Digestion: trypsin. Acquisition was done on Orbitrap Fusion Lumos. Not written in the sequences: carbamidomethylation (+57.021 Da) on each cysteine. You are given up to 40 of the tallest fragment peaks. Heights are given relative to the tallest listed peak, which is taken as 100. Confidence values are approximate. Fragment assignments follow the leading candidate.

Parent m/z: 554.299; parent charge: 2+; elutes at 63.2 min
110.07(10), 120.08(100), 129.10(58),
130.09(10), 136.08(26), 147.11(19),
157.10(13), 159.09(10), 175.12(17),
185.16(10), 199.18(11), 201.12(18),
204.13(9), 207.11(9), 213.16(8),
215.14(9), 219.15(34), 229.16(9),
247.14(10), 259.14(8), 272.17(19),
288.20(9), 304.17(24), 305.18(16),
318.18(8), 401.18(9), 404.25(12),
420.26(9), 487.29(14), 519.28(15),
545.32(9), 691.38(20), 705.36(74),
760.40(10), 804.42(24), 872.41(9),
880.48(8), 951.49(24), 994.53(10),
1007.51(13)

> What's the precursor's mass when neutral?
The value is 1106.583 Da, the product of (m/z − 1.00728) and 2.

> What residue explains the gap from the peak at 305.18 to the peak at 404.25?
The gap equals 99.07 and corresponds to valine (V), which has a residue mass of 99.07.

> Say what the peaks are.
imm. F = 120.08, y6 = 705.36, a2 = 129.10, int. VF-CO = 219.15, y8 = 951.49, y7 = 804.42, b3 = 304.17, y1 = 147.11, int. VT = 201.12, y3 = 305.18, y5 = 519.28, b2 = 157.10, y4 = 404.25, y1-NH3 = 130.09, int. VF = 247.14, imm. W = 159.09, int. VWD = 401.18, y2 = 204.13

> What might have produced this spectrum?
GVFVWDVTGK, high

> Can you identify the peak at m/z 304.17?
m/z 304.17 is b3: the first 3 residues (GVF), charge 1+.

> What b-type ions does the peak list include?
b2 and b3.

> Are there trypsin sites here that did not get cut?
The peptide contains none.